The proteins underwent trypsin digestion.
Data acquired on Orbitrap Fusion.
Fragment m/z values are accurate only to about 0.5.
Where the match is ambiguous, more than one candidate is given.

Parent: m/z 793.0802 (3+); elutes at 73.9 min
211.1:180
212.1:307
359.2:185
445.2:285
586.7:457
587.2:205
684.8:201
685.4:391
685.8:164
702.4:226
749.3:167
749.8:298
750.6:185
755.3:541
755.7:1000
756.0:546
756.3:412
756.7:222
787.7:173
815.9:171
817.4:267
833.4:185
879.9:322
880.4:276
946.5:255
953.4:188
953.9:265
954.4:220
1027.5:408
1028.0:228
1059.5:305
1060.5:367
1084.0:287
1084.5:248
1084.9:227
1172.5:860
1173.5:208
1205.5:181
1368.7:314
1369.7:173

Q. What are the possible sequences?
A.
1. IPNFFENFPVILEDKEGNVR (0.99)

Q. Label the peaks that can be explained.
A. 211.1 (b2), 445.2 (y4), 586.7 (y10^2), 684.8 (y12^2), 702.4 (y6), 755.7 (y19^3), 815.9 (y14^2), 817.4 (y7), 879.9 (y15^2), 946.5 (y8), 953.9 (y16^2), 1027.5 (y17^2), 1059.5 (y9), 1084.0 (y18^2), 1172.5 (y10), 1173.5 (y10+i), 1205.5 (b10), 1368.7 (y12), 1369.7 (y12+i)

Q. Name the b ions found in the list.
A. b2 and b10.

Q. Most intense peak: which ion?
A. m/z 755.7 represents y19^3, namely the last 19 residues (PNFFENFPVILEDKEGNVR), charge 3+.

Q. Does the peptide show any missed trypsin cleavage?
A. 1 in total, after K15.